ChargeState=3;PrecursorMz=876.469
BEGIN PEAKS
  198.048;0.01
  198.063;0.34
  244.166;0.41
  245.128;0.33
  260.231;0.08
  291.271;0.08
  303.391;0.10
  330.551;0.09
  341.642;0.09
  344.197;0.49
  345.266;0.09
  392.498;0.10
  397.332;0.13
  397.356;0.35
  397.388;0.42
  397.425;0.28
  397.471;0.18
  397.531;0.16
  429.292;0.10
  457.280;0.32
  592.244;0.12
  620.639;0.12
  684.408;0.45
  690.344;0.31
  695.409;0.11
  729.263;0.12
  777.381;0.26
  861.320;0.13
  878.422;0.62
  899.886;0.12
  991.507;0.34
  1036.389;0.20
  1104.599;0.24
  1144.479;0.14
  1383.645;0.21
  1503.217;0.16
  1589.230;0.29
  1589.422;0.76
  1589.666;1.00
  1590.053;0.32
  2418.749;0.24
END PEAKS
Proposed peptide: PFVIINPLAIDSNELLTSPDSFPK, high, 90%
Mods: none
Formula: C122H191N27O37
Intensity explained: 36%
Bond coverage: 10 of 23
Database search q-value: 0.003
Residues whose order the peaks leave open: P1-F2, I5-N6, P7-E14, P19-F22, P23-K24
Explained peaks: 244.166 (y2), 690.344 (y6), 777.381 (y7), 878.422 (y8), 991.507 (y9), 1104.599 (y10), 245.128 (b2), 344.197 (b3), 457.280 (b4), 684.408 (b6)

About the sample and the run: The material is from Schistosoma mansoni. Sample details: material: esophageal fragment of adult worm; time: adult, 45 days after mouse infection. The peptides come from proteins digested with trypsin. Spectra from Q Exactive HF.